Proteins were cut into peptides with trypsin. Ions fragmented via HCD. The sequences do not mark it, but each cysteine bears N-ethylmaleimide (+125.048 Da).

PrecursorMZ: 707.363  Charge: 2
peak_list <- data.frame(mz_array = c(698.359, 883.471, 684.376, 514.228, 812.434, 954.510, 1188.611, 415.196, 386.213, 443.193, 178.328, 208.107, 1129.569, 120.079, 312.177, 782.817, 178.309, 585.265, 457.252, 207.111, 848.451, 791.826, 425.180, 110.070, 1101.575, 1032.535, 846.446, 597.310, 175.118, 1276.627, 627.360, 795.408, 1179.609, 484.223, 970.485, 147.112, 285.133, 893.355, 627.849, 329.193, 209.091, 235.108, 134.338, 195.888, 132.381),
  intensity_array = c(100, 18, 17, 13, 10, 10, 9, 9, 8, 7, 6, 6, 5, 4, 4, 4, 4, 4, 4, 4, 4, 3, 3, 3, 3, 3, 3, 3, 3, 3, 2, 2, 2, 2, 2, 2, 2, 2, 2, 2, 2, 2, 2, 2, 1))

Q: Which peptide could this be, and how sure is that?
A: QPSFAAQGGLAGPGR
Certainty: near certain

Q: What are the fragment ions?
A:
| m/z | ion |
|---|---|
| 120.079 | imm(F) |
| 175.118 | y1 |
| 207.111 | internal SF-28 |
| 208.107 | b2-18 |
| 209.091 | b2-17 |
| 235.108 | internal SF |
| 329.193 | y3 |
| 386.213 | y4 |
| 443.193 | b4-17 |
| 457.252 | y5 |
| 514.228 | b5-17 |
| 585.265 | b6-17 |
| 627.360 | y7 |
| 684.376 | y8 |
| 698.359 | precursor-18^2+ |
| 795.408 | y9-17 |
| 812.434 | y9 |
| 883.471 | y10 |
| 954.510 | y11 |
| 1101.575 | y12 |
| 1188.611 | y13 |

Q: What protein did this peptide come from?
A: GDP-mannose transporter (FGENESH: predicted gene_2.558, A0A0K3C9F4, Rhodotorula toruloides), residues 27 to 41 (not unique: other genes encoding it, 1).

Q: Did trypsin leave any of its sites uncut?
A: It has none.

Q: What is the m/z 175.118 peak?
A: The m/z 175.118 peak is y1, meaning the last residue (R), charge 1+.